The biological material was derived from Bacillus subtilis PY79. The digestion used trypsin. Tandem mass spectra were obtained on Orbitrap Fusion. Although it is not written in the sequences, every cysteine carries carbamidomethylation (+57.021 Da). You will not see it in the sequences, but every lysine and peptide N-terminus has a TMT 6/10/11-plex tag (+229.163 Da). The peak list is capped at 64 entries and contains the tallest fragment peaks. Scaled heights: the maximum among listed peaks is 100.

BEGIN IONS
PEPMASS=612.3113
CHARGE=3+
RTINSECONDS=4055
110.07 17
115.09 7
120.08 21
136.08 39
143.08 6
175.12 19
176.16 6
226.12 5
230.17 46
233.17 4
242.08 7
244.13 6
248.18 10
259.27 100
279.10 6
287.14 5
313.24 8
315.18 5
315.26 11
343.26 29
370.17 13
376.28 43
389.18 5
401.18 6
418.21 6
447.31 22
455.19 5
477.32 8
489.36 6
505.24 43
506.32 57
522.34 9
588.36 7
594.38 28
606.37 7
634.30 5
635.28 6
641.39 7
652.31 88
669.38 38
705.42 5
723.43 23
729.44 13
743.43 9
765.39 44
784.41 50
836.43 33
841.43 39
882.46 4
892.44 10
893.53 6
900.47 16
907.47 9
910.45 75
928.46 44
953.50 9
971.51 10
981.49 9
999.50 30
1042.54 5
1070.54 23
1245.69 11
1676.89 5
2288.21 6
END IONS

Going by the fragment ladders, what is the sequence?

The precursor sits at m/z 612.3113 with charge 3+, so the neutral mass is 1833.912 Da.

y ions read from the C-terminal end; the starting point is water plus a proton (19.018):
y1 175.12: +156.10 = R
y3 418.21: +243.09 = perhaps D + Q, or E + N, or G + W (order unknown)
y4 505.24: +87.03 = S
y5 652.31: +147.07 = F
y6 765.39: +113.08 = L/I
y7 836.43: +71.04 = A
y8 907.47: +71.04 = A
The gap from the last y ion to the whole peptide (MH+) is 927.45, which corresponds to residues not identified by this step

b series, N-terminal residue first, counted from a proton (1.007):
b1 343.26: +342.25 = L/I with the terminal +229.16
b2 506.32: +163.06 = Y
b3 669.38: +163.06 = Y
b4 784.41: +115.03 = D
b5 841.43: +57.02 = G
b6 928.46: +87.03 = S
b7 999.50: +71.04 = A
b8 1070.54: +71.04 = A

Together the steps give LYYDGSAALFS{243.09}R, with each open stretch written as its mass. Leu and Ile weigh the same, so both are written L.

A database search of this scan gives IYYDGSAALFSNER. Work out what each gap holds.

243.09 = NE (calculated 243.086)
The peptide's calculated mass is 1833.910 Da.

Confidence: 0.99
Assignments:
  115.09 internal AA-CO
  120.08 F immonium
  136.08 Y immonium
  143.08 internal AA
  175.12 y1
  230.17 tag ion
  279.10 internal YD
  287.14 y2-NH3
  315.26 a1
  343.26 b1
  401.18 y3-NH3
  418.21 y3
  505.24 y4
  506.32 b2
  634.30 y5-H2O
  635.28 y5-NH3
  641.39 a3
  652.31 y5
  669.38 b3
  765.39 y6
  784.41 b4
  836.43 y7
  841.43 b5
  900.47 a6
  907.47 y8
  910.45 b6-H2O
  928.46 b6
  971.51 a7
  981.49 b7-H2O
  999.50 b7
  1042.54 a8
  1070.54 b8